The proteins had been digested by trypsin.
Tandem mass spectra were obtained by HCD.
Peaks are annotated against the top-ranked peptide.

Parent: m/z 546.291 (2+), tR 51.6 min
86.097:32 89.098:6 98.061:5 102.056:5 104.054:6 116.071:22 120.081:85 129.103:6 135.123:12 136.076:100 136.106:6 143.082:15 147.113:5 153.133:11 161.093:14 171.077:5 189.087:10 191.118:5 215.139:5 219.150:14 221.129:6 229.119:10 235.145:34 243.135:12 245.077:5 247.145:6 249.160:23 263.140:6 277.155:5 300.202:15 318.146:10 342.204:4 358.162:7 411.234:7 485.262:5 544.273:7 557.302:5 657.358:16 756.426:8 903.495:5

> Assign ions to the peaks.
y1 +K(+6) 153.133
y2 +F 300.202
y4 +DE 544.273
y5 +L 657.358
y6 +V 756.426
y7 +F 903.495
b2 +ST 189.087
y1-H2O 135.123
y1-NH3 136.106
y3-H2O 411.234
b2-H2O 171.077
b3-H2O 318.146
a2 161.093
int(FV-CO) 219.150
int(LD) 229.119
int(DE) 245.077
int(FV) 247.145
int(LDE) 358.162
imm L/I 86.097
imm E 102.056
imm F 120.081

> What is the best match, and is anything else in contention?
STFVLDEFK(+6)
Est. probability: 0.99
Could also be: none in contention